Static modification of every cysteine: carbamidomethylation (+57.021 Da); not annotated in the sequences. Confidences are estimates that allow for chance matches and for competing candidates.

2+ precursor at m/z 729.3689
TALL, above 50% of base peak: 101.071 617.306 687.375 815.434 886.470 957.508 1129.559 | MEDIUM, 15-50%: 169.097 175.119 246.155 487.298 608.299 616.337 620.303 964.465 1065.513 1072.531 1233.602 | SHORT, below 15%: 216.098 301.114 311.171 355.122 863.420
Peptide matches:
1. LSQGDAAQAEQLAR (firm)
Modified residues: none
Formula: C59H100N20O23
Explained intensity: 73%
Protein match: Uncharacterized protein (PP_4682, Q88DY6)
Neutral mass: 1456.723 Da
Order taken from the database: L1-Q3, Q11-L12
Fragment ions:
m/z 175.119: y1
m/z 246.155: y2
m/z 487.298: y4
m/z 616.337: y5
m/z 687.375: y6
m/z 815.434: y7
m/z 886.470: y8
m/z 957.508: y9
m/z 1072.531: y10
m/z 1129.559: y11
m/z 620.303: y12-H2O++
m/z 311.171: b3-H2O
m/z 216.098: SQ internal
m/z 301.114: QGD internal
m/z 101.071: imm Q

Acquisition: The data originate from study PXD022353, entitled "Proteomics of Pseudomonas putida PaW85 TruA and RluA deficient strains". The analysed material came from Pseudomonas putida KT2440. Recorded for this sample: strain: PaW85 (KT2440 isogenic); material: whole cells; genotype: rluA deletion; medium: M9 glucose + casamino acids; time: mid-log phase. Digest: trypsin. Source instrument: LTQ Orbitrap XL.